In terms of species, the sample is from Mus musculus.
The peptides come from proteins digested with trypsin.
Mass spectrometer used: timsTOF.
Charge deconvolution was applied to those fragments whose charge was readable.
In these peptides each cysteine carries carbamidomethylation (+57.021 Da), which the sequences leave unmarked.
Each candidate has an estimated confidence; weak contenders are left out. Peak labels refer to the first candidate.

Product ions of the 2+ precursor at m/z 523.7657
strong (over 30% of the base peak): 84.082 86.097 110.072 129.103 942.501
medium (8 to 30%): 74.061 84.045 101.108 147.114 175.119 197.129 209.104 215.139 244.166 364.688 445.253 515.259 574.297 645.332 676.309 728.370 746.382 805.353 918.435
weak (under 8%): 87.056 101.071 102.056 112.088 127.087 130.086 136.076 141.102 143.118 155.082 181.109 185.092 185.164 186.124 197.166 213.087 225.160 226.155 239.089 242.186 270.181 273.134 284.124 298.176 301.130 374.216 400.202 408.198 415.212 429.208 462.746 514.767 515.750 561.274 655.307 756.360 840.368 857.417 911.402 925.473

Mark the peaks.
147.114 -> y1 | 244.166 -> y2 | 676.309 -> y6 | 805.353 -> y7 | 918.435 -> y8 | 242.186 -> b2 | 129.103 -> y1-H2O | 130.086 -> y1-NH3 | 226.155 -> y2-H2O | 225.160 -> b2-NH3 | 101.108 -> a1 | 514.767 -> prec-H2O++ | 515.259 -> prec-NH3++ | 74.061 -> imm T | 84.045 -> imm E-H2O | 84.082 -> imm K-NH3 | 86.097 -> imm L/I | 87.056 -> imm N | 102.056 -> imm E

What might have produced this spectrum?
KLEGCTNPK
Reliability: very likely, 90%

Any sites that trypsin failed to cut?
1 missed: after K1.

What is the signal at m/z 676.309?
mz=676.309; ion=y6; description=the last 6 residues (GCTNPK), charge 1+

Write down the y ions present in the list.
y1, y2, y6, y7 and y8.